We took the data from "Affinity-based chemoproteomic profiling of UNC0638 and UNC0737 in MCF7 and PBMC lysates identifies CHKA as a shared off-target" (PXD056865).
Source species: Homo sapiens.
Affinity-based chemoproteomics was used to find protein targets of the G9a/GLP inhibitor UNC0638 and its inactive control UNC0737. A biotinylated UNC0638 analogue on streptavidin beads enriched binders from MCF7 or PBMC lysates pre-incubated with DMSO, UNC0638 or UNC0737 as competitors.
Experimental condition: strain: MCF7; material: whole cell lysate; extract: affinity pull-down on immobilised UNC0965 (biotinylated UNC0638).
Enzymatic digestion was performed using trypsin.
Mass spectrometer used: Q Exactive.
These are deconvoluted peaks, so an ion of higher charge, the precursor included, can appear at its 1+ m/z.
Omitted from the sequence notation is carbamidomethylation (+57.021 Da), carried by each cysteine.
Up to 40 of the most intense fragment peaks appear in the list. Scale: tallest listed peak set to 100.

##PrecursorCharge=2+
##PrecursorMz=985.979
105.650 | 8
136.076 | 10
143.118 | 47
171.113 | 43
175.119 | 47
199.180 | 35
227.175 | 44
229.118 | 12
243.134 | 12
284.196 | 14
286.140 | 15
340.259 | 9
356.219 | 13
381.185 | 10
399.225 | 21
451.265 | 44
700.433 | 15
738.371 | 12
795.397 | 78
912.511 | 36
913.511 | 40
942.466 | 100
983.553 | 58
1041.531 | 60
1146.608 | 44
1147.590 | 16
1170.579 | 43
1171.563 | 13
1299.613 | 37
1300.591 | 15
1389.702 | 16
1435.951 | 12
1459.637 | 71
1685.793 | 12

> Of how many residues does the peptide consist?
Residue count: 17.

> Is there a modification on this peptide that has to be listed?
Modifications to report: none.

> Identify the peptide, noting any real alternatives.
GLLDLCEEVFGTADLYR
Reliability: very high

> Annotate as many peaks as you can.
y1 = 175.119, y3 = 451.265, y6 = 738.371, y7 = 795.397, y8 = 942.466, y9 = 1041.531, y10 = 1170.579, y11 = 1299.613, y12 = 1459.637, b2 = 171.113, b3 = 284.196, b4 = 399.225, a2 = 143.118, internal LL-CO = 199.180, internal LL = 227.175, internal LD = 229.118, immonium Y = 136.076

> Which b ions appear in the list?
b2, b3 and b4.

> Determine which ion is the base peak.
It is y8 at m/z 942.466: the last 8 residues (FGTADLYR), charge 1+.